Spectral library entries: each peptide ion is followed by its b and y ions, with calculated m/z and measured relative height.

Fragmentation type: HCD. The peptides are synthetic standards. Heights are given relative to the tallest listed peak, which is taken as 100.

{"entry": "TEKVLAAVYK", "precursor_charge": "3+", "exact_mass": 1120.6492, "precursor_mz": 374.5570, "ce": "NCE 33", "MZ": [147.113, 205.126, 231.098, 240.644, 310.176, 357.213, 359.193, 409.245, 458.261, 480.282, 551.319, 571.345, 642.382, 664.403, 713.419, 763.471], "abundance": [49, 2, 12, 1, 100, 7, 10, 27, 33, 35, 26, 7, 4, 10, 2, 6], "annotation": ["y1", "y3^2", "b2", "y4^2", "y2", "b7^2", "b3", "y3", "b4", "y4", "y5", "b5", "b6", "y6", "b7", "y7"]}

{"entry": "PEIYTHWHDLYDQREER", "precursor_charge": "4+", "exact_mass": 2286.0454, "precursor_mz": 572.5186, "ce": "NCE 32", "MZ": [175.119, 227.103, 304.162, 340.187, 359.186, 371.182, 433.204, 454.213, 464.222, 498.231, 503.250, 516.239, 532.751, 554.773, 561.926, 590.265, 595.608, 604.298, 612.286, 646.807, 649.963, 680.816, 687.657, 717.364, 730.672, 741.357, 773.855, 785.852, 842.385, 892.909, 927.436, 974.440, 1064.495], "abundance": [15, 35, 12, 8, 100, 1, 2, 6, 3, 2, 3, 4, 2, 25, 18, 9, 16, 3, 19, 3, 18, 40, 33, 5, 20, 6, 30, 9, 14, 9, 2, 8, 1], "annotation": ["y1", "b2", "y2", "b3", "y5^2", "b6^2", "y3", "y10^3", "b7^2", "y7^2", "b4", "y11^3", "b8^2", "y8^2", "y12^3", "b9^2", "y13^3", "b5", "y9^2", "b10^2", "y14^3", "y10^2", "y15^3", "y5", "y16^3", "b6", "y11^2", "b12^2", "y12^2", "y13^2", "b7", "y14^2", "b8"]}

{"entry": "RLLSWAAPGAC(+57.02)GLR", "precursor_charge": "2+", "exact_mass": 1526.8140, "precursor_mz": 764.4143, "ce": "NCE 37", "MZ": [175.119, 288.203, 345.224, 383.277, 573.280, 727.425, 730.366, 798.462, 801.404, 872.441, 952.536, 1023.573, 1058.520, 1145.552, 1183.604, 1240.625, 1258.636, 1353.710, 1371.720], "abundance": [100, 12, 10, 8, 8, 31, 60, 62, 31, 36, 13, 7, 27, 29, 6, 20, 38, 10, 25], "annotation": ["y1", "y2", "y3", "b3", "y11^2", "b6", "y7", "b7", "y8", "y9", "b9", "b10", "y10", "y11", "b11", "b12", "y12", "b13", "y13"]}

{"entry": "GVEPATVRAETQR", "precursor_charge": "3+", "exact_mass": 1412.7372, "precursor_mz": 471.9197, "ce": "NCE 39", "MZ": [157.097, 175.119, 303.178, 380.707, 404.225, 430.241, 480.765, 516.283, 533.268, 556.291, 564.810, 604.305, 620.320, 629.331], "abundance": [26, 20, 2, 6, 10, 12, 21, 38, 3, 10, 100, 11, 12, 21], "annotation": ["b2", "y1", "y2", "y6^2", "y3", "y7^2", "y8^2", "y9^2", "y4", "b11^2", "y10^2", "y5", "b12^2", "y11^2"]}

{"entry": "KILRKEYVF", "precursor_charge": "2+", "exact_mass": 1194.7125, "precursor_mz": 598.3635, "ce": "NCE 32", "MZ": [166.086, 242.186, 265.155, 384.758, 466.290, 511.371, 515.824, 534.316, 639.466, 768.509, 841.457, 931.572, 954.541, 1030.641, 1067.625], "abundance": [20, 5, 10, 5, 34, 4, 100, 3, 7, 20, 5, 25, 30, 8, 16], "annotation": ["y1", "b2", "y2", "b6^2", "b7^2", "b4", "b8^2", "y8^2", "b5", "b6", "y6", "b7", "y7", "b8", "y8"]}